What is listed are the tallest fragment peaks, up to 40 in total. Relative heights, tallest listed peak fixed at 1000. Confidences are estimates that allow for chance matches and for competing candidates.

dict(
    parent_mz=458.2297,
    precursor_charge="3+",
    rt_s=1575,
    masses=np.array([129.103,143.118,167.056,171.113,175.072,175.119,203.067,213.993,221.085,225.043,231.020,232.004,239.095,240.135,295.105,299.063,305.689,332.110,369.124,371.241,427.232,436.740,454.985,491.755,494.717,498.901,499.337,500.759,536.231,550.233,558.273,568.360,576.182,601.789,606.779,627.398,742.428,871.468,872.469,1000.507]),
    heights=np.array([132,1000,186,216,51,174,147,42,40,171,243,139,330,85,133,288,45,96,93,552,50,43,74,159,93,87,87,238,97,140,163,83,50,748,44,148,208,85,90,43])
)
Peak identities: [(143.118, "a2"), (171.113, "b2"), (175.072, "internal-SD-28"), (175.119, "y1"), (203.067, "internal-SD"), (240.135, "b3-18"), (305.689, "y5-17^2+"), (332.110, "internal-SDE"), (371.241, "y3"), (427.232, "y7-18^2+"), (491.755, "y8-18^2+"), (499.337, "y4"), (500.759, "y8^2+"), (558.273, "y9^2+"), (601.789, "y10^2+"), (627.398, "y5"), (742.428, "y6"), (871.468, "y7"), (872.469, "y7 M+1"), (1000.507, "y8")]
Candidate peptides:
#1 GLSDEEDQKPVR (0.99)
Modifications: none | Chemical formula: C56H93N17O23 | Explained intensity: 64% | Protein match: Protein cramped-like (CRAMP1, Q96RY5) | Organism: Homo sapiens | Neutral mass: 1371.667 Da

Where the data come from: The sample was obtained from Homo sapiens. Fragmentation = HCD.